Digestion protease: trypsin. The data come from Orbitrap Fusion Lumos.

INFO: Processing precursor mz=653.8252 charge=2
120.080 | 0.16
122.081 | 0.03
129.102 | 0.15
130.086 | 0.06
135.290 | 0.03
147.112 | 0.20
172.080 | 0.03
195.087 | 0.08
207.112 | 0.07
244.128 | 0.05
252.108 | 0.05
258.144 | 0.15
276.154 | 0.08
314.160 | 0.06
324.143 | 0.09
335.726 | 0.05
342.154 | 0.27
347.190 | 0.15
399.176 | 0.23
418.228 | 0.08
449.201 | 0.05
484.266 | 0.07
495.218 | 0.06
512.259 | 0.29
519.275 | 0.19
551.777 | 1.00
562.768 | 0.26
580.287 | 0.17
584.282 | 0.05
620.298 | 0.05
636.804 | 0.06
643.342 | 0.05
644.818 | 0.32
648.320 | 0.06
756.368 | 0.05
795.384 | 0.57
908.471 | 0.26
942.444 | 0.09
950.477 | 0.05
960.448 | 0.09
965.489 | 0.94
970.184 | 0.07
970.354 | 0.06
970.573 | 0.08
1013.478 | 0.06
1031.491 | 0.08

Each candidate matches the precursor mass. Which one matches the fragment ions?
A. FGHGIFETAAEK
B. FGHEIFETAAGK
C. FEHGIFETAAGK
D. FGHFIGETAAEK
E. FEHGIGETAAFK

Which one? A, FGHGIFETAAEK.

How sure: 0.99
Identified fragments: 120.08 imm. F; 129.10 y1-18; 130.09 y1-17; 147.11 y1; 195.09 int(GH); 244.13 int(TAA); 252.11 int(GHG); 258.14 y2-18; 276.15 y2; 314.16 a3; 324.14 b3-18; 342.15 b3; 347.19 y3; 399.18 b4; 418.23 y4; 449.20 int(FETA); 484.27 a5; 512.26 b5; 519.28 y5; 551.78 y10^2+; 580.29 y11^2+; 644.82 prec-18^2+; 648.32 y6; 795.38 y7; 908.47 y8; 942.44 b9-18; 960.45 b9; 965.49 y9; 1013.48 b10-18; 1031.49 b10